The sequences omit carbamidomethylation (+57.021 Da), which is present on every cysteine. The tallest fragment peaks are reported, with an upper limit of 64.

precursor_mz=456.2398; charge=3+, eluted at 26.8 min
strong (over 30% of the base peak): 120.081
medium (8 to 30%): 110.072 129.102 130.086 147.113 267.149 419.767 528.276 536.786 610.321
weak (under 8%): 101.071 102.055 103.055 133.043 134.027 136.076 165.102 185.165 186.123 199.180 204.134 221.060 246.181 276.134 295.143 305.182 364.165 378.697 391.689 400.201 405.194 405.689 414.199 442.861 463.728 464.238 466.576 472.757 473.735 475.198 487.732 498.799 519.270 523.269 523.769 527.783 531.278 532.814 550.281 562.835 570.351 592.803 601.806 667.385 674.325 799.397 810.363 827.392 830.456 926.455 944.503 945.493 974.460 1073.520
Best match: FFQNQRYHVK 0.99
Modified residues: none
Elemental formula: C64H91N19O15
Precursor mass error: +2.5 ppm
Share of listed intensity explained: 64%
Protein's organism: Homo sapiens
Explained peaks: 147.113 y1; 246.181 y2; 830.456 y6; 944.503 y7; 472.757 y7^2; 536.786 y8^2; 610.321 y9^2; 295.143 b2; 129.102 y1-H2O; 130.086 y1-NH3; 528.276 y8-NH3^2; 405.194 b3-H2O; 267.149 a2; 276.134 int. FQ; 400.201 int. YHV; 101.071 Imm-Q; 110.072 Imm-H; 120.081 Imm-F; 136.076 Imm-Y

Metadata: This sample is of Homo sapiens origin. Recorded for this sample: strain: U2OS; treatment: untreated; time: 0 h; extract: His10-SUMO-2 conjugate purification (denaturing). Digestion protease: trypsin. The method of fragmentation was HCD.